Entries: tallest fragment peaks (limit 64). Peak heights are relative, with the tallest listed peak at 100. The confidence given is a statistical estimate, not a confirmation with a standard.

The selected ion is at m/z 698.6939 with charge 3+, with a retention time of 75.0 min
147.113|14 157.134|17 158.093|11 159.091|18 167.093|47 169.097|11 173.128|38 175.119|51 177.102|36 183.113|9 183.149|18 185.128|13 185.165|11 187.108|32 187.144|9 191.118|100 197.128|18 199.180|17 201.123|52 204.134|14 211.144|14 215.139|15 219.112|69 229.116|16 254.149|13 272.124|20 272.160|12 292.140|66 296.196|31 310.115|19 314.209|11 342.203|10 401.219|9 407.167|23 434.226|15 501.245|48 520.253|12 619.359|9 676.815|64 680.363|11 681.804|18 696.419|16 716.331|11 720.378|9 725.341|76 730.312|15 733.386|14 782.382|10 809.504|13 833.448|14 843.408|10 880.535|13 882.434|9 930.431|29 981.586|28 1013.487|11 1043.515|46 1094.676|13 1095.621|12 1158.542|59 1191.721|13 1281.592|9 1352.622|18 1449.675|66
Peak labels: internal AL-CO = 157.134 | y1-NH3 = 158.093 | internal LS-CO = 173.128 | y1 = 175.119 | internal LS-H2O = 183.113 | internal LP-CO = 183.149 | internal AL = 185.128 | a2 = 191.118 | internal LS = 201.123 | internal LP = 211.144 | b2 = 219.112 | internal DL = 229.116 | internal ALS-H2O = 254.149 | internal ALS = 272.160 | internal PH[Carbamidomethyl] = 292.140 | internal LSI-H2O = 296.196 | internal H[Carbamidomethyl]D = 310.115 | internal LSI = 314.209 | b4-H2O = 401.219 | internal PH[Carbamidomethyl]D = 407.167 | y3 = 501.245 | internal LPH[Carbamidomethyl]D = 520.253 | y10^2+ = 676.815 | y11-H2O^2+ = 716.331 | y11^2+ = 725.341 | y5 = 730.312 | y7 = 930.431 | y8 = 1043.515 | y9 = 1158.542 | y10 = 1352.622 | y11 = 1449.675
Best candidate: FALSILPH[Carbamidomethyl]DLSINDYYR
Confidence in the match: good, 90%
PTMs: carbamidomethylation on H8 | Formula: C97H144N24O28 | Calculated mass: 2093.0582 Da | Error: +0.8 ppm | Intensity explained: 67% | Bonds covered: 9 of 16 | Taxon: Escherichia coli | Neutral mass: 2093.060 Da | Residues whose order the peaks leave open: F1-A2, L3-L6, S11-I12, N13-D14

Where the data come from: Sample origin: Escherichia coli. The protein sample was treated with trypsin for digestion. The fragmentation method was HCD, and the measurements were made on Q Exactive.